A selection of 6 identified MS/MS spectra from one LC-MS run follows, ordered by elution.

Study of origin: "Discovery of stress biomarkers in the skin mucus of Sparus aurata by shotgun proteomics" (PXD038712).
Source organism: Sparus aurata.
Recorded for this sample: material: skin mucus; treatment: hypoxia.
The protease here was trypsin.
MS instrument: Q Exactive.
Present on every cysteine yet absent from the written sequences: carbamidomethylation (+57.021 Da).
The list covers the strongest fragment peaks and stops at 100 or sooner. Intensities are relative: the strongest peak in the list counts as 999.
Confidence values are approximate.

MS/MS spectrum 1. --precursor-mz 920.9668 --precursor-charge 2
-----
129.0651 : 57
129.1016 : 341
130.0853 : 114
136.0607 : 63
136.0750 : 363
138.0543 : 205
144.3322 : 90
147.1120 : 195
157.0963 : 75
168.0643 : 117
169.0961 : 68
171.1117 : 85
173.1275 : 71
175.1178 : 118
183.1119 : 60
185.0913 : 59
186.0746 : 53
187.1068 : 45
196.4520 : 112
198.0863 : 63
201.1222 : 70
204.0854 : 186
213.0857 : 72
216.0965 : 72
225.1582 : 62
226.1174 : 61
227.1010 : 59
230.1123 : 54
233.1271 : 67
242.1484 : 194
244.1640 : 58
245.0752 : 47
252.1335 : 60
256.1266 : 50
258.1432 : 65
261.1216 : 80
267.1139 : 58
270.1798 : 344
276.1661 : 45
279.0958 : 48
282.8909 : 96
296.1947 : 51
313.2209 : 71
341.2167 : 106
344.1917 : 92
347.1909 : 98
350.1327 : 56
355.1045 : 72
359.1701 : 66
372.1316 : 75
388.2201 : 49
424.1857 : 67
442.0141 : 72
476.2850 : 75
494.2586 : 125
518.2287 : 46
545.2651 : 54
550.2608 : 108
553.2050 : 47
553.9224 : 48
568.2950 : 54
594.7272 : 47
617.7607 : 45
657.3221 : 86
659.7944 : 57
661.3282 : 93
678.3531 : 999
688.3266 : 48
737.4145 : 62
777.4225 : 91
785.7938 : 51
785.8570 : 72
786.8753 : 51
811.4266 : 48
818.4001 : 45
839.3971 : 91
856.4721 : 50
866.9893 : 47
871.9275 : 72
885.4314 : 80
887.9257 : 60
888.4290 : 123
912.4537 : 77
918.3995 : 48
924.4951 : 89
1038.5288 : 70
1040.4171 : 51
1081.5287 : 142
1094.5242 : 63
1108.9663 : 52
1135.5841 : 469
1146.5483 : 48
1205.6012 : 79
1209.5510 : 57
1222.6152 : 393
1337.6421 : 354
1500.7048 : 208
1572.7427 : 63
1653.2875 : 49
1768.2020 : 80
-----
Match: VGLAYDSPNFVPYRDK [confident]
Modified residues: none; Monoisotopic mass: 1839.9155 Da; Precursor error: +1.9 ppm; Bonds covered: 11 of 15; Source protein: Prostaglandin D2 synthase a (ptgdsa, A0A671W9T9); Protein positions: 39-54
Explained peaks: 678.3531 y5, 1135.5841 y9, 1222.6152 y10, 136.0750 immonium Y, 1337.6421 y11, 270.1798 b3, 129.1016 a2, 1500.7048 y12, 147.1120 y1, 242.1484 GLA internal, 130.0853 y1-NH3, 341.2167 b4, 661.3282 y5-NH3, 839.3971 b15-NH3²⁺, 777.4225 y6, 924.4951 y7, 171.1117 GL internal, 261.1216 PY internal, 912.4537 precursor-NH3²⁺, 157.0963 b2, 313.2209 a4, 1038.5288 y8, 233.1271 PY-CO internal, 359.1701 PNF internal, 185.0913 SP internal, 350.1327 AYD internal, 568.2950 y9²⁺, 279.0958 YD internal, 688.3266 b7-H2O, 1146.5483 b11-NH3

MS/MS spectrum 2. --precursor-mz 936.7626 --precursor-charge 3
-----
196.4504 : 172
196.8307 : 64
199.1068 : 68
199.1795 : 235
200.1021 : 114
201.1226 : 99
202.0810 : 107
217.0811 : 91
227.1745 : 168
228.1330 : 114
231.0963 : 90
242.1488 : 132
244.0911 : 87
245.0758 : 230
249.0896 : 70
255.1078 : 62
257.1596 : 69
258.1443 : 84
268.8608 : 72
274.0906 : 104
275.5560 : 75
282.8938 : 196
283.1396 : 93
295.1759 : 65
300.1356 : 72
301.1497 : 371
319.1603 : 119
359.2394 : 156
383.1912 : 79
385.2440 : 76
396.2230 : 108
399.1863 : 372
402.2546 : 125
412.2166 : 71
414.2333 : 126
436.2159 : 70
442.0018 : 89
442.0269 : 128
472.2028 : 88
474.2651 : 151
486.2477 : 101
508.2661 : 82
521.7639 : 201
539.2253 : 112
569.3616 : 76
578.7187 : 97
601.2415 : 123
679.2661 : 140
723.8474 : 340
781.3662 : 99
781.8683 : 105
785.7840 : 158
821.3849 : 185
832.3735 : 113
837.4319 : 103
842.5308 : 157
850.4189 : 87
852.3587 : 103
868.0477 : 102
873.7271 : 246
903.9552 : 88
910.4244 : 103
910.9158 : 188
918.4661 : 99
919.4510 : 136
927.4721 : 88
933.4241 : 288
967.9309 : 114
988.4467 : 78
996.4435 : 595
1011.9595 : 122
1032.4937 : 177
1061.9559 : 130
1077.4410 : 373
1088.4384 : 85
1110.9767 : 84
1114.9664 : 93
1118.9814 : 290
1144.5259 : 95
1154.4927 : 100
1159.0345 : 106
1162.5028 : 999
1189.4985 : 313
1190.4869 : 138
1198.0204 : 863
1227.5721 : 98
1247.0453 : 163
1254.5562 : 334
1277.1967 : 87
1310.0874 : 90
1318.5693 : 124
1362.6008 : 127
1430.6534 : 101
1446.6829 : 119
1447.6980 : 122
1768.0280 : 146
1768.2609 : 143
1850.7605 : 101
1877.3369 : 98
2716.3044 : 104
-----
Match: TAQLASNMGNCVDQFEAPEEVDRAR [confident]
Modified residues: only the fixed ones; Monoisotopic mass: 2807.2603 Da; Precursor error: +2.0 ppm; Bonds covered: 14 of 24; Source protein: Si:dkey-29p10.4 (si:dkey-29p10.4, A0A671X430); Protein positions: 520-544
Explained peaks: 1162.5028 y20²⁺, 1198.0204 y21²⁺, 996.4435 y17²⁺, 301.1497 b3, 723.8474 y12²⁺, 1254.5562 y22²⁺, 1189.4985 y21-NH3²⁺, 1118.9814 y19²⁺, 521.7639 y9²⁺, 910.9158 y15²⁺, 1061.9559 y18²⁺, 414.2333 b4, 402.2546 y3, 1318.5693 y23²⁺, 1447.6980 y12 isotope, 1446.6829 y12, 967.9309 y16²⁺, 396.2230 b4-H2O, 781.8683 y13²⁺ isotope, 486.2477 y8²⁺, 781.3662 y13²⁺, 283.1396 b3-H2O, 1310.0874 y23-NH3²⁺, 988.4467 b10

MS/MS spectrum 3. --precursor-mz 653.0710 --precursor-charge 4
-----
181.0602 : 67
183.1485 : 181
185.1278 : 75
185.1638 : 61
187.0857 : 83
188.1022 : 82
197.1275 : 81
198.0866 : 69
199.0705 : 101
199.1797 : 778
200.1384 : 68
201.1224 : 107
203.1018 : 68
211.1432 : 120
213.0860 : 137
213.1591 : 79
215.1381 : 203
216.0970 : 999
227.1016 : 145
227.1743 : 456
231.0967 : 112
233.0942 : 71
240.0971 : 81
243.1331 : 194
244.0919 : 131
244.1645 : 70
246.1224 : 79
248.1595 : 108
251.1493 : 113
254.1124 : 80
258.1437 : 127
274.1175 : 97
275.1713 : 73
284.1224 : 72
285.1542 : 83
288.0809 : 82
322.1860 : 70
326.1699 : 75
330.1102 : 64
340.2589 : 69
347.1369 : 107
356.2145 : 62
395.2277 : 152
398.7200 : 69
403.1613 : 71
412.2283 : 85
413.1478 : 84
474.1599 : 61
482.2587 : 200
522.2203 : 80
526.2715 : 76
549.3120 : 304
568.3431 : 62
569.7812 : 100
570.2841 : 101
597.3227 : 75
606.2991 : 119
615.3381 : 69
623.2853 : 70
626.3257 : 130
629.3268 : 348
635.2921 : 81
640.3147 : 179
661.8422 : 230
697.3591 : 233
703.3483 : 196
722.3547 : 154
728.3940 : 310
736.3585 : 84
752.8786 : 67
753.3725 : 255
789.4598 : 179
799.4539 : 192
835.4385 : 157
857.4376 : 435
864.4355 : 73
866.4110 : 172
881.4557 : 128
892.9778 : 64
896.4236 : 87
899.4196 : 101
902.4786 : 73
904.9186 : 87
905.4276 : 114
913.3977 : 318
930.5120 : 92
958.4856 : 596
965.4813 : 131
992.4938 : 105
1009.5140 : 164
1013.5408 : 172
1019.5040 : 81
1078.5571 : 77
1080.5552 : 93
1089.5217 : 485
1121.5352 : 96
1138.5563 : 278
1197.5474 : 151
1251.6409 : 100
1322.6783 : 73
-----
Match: LIETASWGDDQAAIEQQLNNHQK [confident]
Modified residues: none; Monoisotopic mass: 2608.2518 Da; Precursor error: +1.2 ppm; Bonds covered: 14 of 22; Source protein: Desmoplakin b (LOC115591463, A0A671W225); Protein positions: 223-245
Explained peaks: 199.1797 a2, 227.1743 b2, 1138.5563 y9, 697.3591 y12²⁺, 661.8422 y11²⁺, 640.3147 y5, 1009.5140 y8, 626.3257 y10²⁺, 881.4557 y7, 258.1437 y2-NH3, 905.4276 y16²⁺ isotope, 992.4938 y8-NH3, 570.2841 y9²⁺ isotope, 569.7812 y9²⁺, 1251.6409 y10, 1121.5352 y9-NH3, 904.9186 y16²⁺, 412.2283 y3, 288.0809 GDD internal, 526.2715 y4, 597.3227 b6-H2O, 275.1713 y2, 864.4355 y7-NH3, 1322.6783 y11, 623.2853 y5-NH3, 615.3381 b6, 752.8786 y13-NH3²⁺, 356.2145 b3, 474.1599 WGDD internal

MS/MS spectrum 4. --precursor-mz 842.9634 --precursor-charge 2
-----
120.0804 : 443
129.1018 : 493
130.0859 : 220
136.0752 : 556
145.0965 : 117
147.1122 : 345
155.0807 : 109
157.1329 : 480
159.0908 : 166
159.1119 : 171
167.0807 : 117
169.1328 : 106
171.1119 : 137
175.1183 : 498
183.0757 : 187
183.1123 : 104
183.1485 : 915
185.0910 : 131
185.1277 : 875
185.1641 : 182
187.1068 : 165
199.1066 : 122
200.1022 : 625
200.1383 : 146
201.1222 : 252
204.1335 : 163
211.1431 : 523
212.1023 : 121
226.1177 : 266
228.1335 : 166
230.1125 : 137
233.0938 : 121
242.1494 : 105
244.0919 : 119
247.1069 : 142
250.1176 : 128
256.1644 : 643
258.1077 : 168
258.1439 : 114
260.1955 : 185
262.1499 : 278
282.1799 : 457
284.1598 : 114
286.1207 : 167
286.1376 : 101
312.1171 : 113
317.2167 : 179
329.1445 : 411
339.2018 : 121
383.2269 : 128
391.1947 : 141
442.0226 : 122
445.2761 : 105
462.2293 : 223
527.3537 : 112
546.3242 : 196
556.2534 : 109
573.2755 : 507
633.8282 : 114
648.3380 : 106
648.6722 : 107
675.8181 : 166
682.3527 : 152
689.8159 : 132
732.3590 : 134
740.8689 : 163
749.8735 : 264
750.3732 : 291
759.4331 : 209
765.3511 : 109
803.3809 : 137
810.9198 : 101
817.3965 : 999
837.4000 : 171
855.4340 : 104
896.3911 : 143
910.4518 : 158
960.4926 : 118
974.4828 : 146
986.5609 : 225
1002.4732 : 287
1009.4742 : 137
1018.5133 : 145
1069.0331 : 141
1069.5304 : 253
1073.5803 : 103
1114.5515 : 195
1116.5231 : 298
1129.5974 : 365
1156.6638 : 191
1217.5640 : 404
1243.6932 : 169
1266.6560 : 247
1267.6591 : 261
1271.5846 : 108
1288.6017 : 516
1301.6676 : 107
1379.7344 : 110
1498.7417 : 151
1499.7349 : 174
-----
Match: AQELSGLNINVTGALGK [confident]
Modified residues: none; Monoisotopic mass: 1683.9155 Da; Precursor error: -2.0 ppm; Bonds covered: 11 of 16; Source protein: Tetratricopeptide repeat protein 27 (TTC27, A0A671V743); Protein positions: 256-272
Explained peaks: 200.1022 b2, 129.1018 y1-H2O, 329.1445 b3, 147.1122 y1, 986.5609 y10, 130.0859 y1-NH3, 759.4331 y8, 546.3242 y6, 1156.6638 y12, 183.0757 b2-NH3, 317.2167 y3, 1243.6932 y13, 187.1068 y2-NH3, 204.1335 y2, 312.1171 b3-NH3, 445.2761 y5
Further peaks fit a co-eluting peptide: SVPIATNGQPFPWDR/2 at m/z 842.93, with 175.1183 y1, 284.1598 b3, 573.2755 y4, 817.3965 y6, 1002.4732 y8, 1116.5231 y9, 1217.5640 y10, 1288.6017 y11, 1498.7417 y13

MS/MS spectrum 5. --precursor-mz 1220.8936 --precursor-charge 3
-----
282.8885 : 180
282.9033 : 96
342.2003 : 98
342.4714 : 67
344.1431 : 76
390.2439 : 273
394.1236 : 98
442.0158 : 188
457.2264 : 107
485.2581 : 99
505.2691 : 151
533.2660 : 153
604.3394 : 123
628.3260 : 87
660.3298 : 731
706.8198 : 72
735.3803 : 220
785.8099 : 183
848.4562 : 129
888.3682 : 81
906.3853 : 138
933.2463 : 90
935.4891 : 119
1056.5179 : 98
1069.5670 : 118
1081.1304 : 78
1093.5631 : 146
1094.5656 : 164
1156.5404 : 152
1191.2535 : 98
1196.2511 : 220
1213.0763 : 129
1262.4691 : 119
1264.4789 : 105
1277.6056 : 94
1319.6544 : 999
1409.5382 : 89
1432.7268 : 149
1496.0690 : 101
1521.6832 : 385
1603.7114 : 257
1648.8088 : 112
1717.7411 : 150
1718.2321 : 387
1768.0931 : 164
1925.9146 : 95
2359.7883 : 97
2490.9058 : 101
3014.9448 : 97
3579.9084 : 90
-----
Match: LIDDYGGDEEELSGGGGAGGYSELPEGTSIMVDSKR [probable]
Modified residues: none; Monoisotopic mass: 3659.6421 Da; Precursor error: +4.6 ppm; Bonds covered: 17 of 35; Source protein: Purine rich element binding protein B (PURB, A0A671X7F6); Protein positions: 198-233
Explained peaks: 1319.6544 y12, 660.3298 y12²⁺, 1718.2321 y34²⁺ isotope, 390.2439 y3, 735.3803 y6, 1094.5656 y10 isotope, 1156.5404 y24²⁺, 505.2691 y4, 1717.7411 y34²⁺, 1432.7268 y13, 1093.5631 y10, 848.4562 y7, 1213.0763 y25²⁺, 604.3394 y5, 935.4891 y8, 1648.8088 y15, 457.2264 b4, 342.2003 b3, 394.1236 DDY internal, 1925.9146 y18, 1277.6056 y26²⁺, 344.1431 IDD internal

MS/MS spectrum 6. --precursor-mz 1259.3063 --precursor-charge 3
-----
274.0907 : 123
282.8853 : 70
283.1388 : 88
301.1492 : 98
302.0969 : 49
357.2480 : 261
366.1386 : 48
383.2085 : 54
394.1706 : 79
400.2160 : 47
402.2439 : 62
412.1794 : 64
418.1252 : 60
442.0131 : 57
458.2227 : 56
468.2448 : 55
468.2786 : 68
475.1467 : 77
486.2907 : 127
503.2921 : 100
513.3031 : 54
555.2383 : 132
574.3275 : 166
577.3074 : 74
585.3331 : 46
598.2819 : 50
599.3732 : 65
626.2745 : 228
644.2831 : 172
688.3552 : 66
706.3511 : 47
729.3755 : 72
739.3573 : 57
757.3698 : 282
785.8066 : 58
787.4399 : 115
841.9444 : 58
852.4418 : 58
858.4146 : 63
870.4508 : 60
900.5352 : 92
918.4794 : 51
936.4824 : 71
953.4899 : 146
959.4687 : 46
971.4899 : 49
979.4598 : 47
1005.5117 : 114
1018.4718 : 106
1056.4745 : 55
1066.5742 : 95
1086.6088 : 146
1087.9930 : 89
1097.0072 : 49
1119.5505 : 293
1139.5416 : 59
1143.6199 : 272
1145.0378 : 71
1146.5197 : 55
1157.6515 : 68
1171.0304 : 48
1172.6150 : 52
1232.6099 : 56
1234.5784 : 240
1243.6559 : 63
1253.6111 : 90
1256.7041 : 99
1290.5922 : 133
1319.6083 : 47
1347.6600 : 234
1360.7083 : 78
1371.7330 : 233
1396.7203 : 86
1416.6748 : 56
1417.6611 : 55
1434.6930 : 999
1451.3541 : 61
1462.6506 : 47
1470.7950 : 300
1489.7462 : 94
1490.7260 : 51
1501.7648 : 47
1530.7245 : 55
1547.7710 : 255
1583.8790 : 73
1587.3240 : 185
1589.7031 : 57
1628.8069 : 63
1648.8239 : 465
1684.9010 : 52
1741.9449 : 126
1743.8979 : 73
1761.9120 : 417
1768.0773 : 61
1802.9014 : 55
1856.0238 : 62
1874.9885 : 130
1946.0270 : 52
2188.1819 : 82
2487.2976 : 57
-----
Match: [Acetyl]-MEDGKPVWAPHPSDGFQLGTIVDIGADSLTIEPLK [confident]
Modified residues: acetylation on the N-terminus; Monoisotopic mass: 3774.8815 Da; Precursor error: +4.1 ppm; Bonds covered: 17 of 34; Source protein: Unconventional myosin-VI (MYO6, A0A671USU8); Protein positions: 1-35
Explained peaks: 1470.7950 y14, 1143.6199 y11, 357.2480 y3, 1371.7330 y13, 1587.3240 y30²⁺, 1086.6088 y10, 1290.5922 b11, 486.2907 y4, 1741.9449 y17, 1256.7041 y12, 301.1492 DGK internal, 900.5352 y8, 1253.6111 precursor-NH3³⁺, 1087.9930 b20-H2O²⁺, 1360.7083 y26²⁺, 475.1467 b4, 1583.8790 y15, 1145.0378 b21-NH3²⁺, 468.2786 y4-H2O, 688.3552 PVWAPH internal, 599.3732 y5, 1243.6559 y24²⁺, 418.1252 b3, 1589.7031 b14, 1056.4745 b9, 383.2085 PVW internal, 302.0969 EDG internal, 1097.0072 b20²⁺, 400.2160 QLGT internal